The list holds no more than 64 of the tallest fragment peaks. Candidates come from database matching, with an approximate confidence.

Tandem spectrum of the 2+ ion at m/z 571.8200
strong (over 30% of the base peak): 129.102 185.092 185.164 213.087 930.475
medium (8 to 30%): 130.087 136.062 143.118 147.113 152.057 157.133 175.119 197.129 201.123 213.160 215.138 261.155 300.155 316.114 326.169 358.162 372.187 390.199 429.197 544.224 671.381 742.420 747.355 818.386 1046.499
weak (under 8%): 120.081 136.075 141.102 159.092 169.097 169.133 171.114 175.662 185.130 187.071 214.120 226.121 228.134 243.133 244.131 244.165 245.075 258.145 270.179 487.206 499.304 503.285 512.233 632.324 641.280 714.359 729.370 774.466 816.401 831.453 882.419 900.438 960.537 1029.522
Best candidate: IVGMATAGVAPR - very strong
PTMs: none; Chemical formula: C49H87N15O14S; Precursor mass error: -2.0 ppm; Matched intensity: 16%; Cleavages seen: 6 of 11; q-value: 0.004; From protein: Beta-ketoadipyl-CoA thiolase (Rmet_3669, Q1LH35); Protein's organism: Cupriavidus metallidurans; Observed mass: 1141.625 Da; Order not shown by the fragments: I1-V2, T6-A7, G8-P11
Peak identities:
ion	m/z
y1	175.119
y5	499.304
y7	671.381
y8	742.420
y10	930.475
b2	213.160
b3	270.179
a2	185.164

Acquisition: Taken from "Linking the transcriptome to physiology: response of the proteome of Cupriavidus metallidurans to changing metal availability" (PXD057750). The sample was sourced from Cupriavidus metallidurans CH34. Sample conditions: medium: Tris-buffered mineral salt medium with sodium gluconate. enzyme=trypsin. Mass spectrometer: Orbitrap Exploris 480. Fragmentation method: HCD.